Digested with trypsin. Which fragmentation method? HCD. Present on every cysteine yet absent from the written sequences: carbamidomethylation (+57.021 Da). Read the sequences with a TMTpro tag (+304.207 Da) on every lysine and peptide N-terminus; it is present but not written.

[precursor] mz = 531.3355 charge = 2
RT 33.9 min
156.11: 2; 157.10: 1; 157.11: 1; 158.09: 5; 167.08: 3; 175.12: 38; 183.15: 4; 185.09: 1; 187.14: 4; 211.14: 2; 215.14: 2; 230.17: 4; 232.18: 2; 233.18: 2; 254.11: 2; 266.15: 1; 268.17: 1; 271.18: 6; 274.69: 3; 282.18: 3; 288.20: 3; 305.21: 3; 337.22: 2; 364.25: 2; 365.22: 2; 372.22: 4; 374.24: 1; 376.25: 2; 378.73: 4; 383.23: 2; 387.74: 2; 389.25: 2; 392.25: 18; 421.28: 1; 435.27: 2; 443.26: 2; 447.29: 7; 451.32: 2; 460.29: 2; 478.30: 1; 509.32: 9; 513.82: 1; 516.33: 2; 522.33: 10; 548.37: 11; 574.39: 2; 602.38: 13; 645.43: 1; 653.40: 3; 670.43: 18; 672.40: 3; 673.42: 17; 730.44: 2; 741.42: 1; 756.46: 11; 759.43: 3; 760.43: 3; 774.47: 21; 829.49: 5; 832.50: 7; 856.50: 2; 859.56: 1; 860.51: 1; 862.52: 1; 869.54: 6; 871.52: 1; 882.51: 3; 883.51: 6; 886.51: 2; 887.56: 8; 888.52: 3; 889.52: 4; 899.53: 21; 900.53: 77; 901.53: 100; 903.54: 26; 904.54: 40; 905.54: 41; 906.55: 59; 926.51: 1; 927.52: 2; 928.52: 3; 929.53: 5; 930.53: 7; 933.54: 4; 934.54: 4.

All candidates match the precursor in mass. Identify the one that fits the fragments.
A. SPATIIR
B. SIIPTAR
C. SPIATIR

C fits best.

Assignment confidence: 98%
Ion assignments:
m/z 157.11: y1-H2O
m/z 158.09: y1-NH3
m/z 175.12: y1
m/z 271.18: y2-NH3
m/z 282.18: internal-PIA
m/z 288.20: y2
m/z 305.21: intact tag
m/z 364.25: a1
m/z 372.22: y3-NH3
m/z 383.23: internal-PIAT
m/z 389.25: y3
m/z 392.25: b1
m/z 443.26: y4-NH3
m/z 460.29: y4
m/z 522.33: prec-H2O²⁺
m/z 574.39: a3
m/z 602.38: b3
m/z 645.43: a4
m/z 653.40: y6-NH3
m/z 670.43: y6
m/z 673.42: b4
m/z 756.46: b5-H2O
m/z 774.47: b5
m/z 859.56: a6
m/z 869.54: b6-H2O
m/z 887.56: b6